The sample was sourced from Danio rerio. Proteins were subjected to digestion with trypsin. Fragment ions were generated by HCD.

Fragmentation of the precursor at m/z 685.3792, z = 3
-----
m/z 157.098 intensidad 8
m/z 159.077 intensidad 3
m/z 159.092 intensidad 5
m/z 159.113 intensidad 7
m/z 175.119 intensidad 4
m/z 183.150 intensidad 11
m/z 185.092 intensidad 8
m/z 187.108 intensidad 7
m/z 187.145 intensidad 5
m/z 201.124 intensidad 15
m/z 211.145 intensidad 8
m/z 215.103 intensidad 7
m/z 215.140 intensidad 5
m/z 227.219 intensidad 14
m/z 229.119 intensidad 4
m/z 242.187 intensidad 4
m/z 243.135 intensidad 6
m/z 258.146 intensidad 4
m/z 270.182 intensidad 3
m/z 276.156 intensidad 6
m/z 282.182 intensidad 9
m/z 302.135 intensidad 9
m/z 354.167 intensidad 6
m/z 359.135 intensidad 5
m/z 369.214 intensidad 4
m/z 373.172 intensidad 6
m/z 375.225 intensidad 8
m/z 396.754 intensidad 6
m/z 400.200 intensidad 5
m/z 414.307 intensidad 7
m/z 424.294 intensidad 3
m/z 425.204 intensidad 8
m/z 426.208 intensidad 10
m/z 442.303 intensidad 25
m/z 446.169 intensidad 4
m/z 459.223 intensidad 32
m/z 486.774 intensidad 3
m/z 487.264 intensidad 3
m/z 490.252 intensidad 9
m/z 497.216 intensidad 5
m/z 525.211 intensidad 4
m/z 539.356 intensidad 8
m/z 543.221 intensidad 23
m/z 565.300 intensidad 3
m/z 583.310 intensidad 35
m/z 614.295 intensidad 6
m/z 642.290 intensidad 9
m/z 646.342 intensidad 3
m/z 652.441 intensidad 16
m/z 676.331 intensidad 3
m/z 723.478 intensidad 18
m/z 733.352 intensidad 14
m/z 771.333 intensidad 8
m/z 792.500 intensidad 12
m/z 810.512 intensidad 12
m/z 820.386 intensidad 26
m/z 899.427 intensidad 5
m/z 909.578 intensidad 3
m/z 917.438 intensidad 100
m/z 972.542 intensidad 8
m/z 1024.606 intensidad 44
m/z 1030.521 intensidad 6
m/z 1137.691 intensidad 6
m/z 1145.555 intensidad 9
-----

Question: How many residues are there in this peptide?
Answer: The peptide has 19 residues.

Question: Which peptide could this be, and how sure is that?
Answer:
1. KITVPIASVDIPSGWDVEK (prob. 99%)

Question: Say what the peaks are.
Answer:
- 157.098: internal PS-CO
- 159.077: internal AS
- 159.092: immonium W
- 159.113: internal SV-CO
- 183.150: internal PI-CO
- 185.092: internal PS
- 187.108: internal SV
- 187.145: internal IT-CO
- 201.124: internal TV
- 211.145: internal PI
- 215.103: internal VD
- 215.140: internal IT
- 229.119: internal DI
- 242.187: b2+
- 258.146: y2-H2O+
- 270.182: b5++
- 276.156: y2+
- 282.182: internal PIA
- 302.135: internal SVD
- 359.135: internal GWD
- 369.214: internal PIAS
- 373.172: internal ASVD
- 375.225: y3+
- 396.754: b8-H2O++
- 414.307: a4+
- 424.294: b4-H2O+
- 442.303: b4+
- 446.169: internal SGWD
- 459.223: y8++
- 490.252: y4+
- 539.356: b5+
- 543.221: internal PSGWD
- 583.310: internal PIASVD
- 614.295: y11-NH3++
- 642.290: internal PSGWDV
- 652.441: b6+
- 676.331: y5+
- 723.478: b7+
- 733.352: y6+
- 792.500: b8-H2O+
- 810.512: b8+
- 820.386: y7+
- 899.427: y8-H2O+
- 909.578: b9+
- 917.438: y8+
- 1024.606: b10+
- 1030.521: y9+
- 1137.691: b11+
- 1145.555: y10+